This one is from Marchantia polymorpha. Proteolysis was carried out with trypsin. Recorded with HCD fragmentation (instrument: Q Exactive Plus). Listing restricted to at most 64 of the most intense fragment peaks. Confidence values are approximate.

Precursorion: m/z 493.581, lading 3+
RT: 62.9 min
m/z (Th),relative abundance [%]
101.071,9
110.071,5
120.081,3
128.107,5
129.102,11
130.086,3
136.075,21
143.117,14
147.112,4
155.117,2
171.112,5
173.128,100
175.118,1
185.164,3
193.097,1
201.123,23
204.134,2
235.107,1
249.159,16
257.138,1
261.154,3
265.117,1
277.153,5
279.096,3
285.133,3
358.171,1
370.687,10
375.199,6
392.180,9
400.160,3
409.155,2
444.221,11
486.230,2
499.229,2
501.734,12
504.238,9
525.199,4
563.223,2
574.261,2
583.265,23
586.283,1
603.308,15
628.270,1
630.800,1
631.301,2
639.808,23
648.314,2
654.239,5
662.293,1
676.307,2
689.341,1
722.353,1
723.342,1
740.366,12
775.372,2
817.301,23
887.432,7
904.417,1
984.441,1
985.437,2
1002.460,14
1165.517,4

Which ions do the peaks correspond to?
173.13 (a2), 639.81 (y11++), 201.12 (b2), 583.27 (y10++), 136.08 (imm(Y)), 249.16 (LY-CO internal), 603.31 (y6), 1002.46 (y9), 740.37 (y7), 501.73 (y9++), 444.22 (y8++), 129.10 (y1-H2O), 370.69 (y7++), 504.24 (y5), 392.18 (LYD internal), 887.43 (y8), 375.20 (y4), 110.07 (imm(H)), 277.15 (LY internal), 147.11 (y1), 1165.52 (y10), 261.15 (y3), 120.08 (imm(F)), 279.10 (YD internal), 400.16 (DFH internal), 130.09 (y1-NH3), 285.13 (FH internal), 204.13 (y2), 486.23 (y5-H2O), 563.22 (YDFH internal), 574.26 (y10-H2O++), 985.44 (y9-NH3), 631.30 (y11-H2O++ M+1), 499.23 (DFHV internal), 630.80 (y11-H2O++), 984.44 (y9-H2O), 257.14 (FH-CO internal), 358.17 (y4-NH3), 723.34 (y7-NH3), 586.28 (y6-NH3), 689.34 (y12++), 722.35 (y7-H2O)

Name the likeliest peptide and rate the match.
1. TVLYDFHVENGGK: confident, 99%